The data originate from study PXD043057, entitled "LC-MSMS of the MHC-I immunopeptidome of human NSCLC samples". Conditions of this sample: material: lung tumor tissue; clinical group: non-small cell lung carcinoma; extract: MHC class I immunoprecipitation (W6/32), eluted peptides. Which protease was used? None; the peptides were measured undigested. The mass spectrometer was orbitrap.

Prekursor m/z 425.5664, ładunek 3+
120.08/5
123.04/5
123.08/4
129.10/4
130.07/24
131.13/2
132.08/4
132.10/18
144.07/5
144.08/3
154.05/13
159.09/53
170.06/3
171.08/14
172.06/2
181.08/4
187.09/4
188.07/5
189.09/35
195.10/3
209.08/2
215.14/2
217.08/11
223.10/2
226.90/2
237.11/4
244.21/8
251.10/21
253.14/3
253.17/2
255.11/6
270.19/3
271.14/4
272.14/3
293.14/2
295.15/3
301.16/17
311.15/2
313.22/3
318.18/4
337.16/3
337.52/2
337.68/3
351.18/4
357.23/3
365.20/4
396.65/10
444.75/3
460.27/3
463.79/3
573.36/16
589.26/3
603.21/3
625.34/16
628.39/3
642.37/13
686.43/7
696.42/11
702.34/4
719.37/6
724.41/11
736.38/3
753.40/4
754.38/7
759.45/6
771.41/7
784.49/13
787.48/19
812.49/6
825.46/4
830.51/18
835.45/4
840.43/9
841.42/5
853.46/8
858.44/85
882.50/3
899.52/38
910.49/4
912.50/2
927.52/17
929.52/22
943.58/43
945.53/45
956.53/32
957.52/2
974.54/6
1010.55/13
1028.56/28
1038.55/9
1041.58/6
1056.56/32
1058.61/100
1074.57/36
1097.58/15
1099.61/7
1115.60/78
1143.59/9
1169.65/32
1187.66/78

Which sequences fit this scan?
SEDRTIRVWL
Match probability: 99%

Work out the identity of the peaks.
* 132.10 = y1
* 159.09 = immonium W
* 189.09 = a2
* 215.14 = int. TI
* 217.08 = b2
* 270.19 = int. IR
* 272.14 = int. DR
* 318.18 = y2
* 463.79 = y7-NH3++
* 573.36 = y4
* 589.26 = b5
* 686.43 = y5
* 702.34 = b6
* 787.48 = y6
* 840.43 = b7-H2O
* 841.42 = b7-NH3
* 858.44 = b7
* 929.52 = a8
* 943.58 = y7
* 957.52 = b8
* 1041.58 = y8-NH3
* 1058.61 = y8
* 1115.60 = a9
* 1143.59 = b9
* 1169.65 = y9-H2O
* 1187.66 = y9

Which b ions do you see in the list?
b2, b5, b6, b7, b8 and b9.

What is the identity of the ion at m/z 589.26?
Identity of m/z 589.26: b5 - the first 5 residues (SEDRT), charge 1+.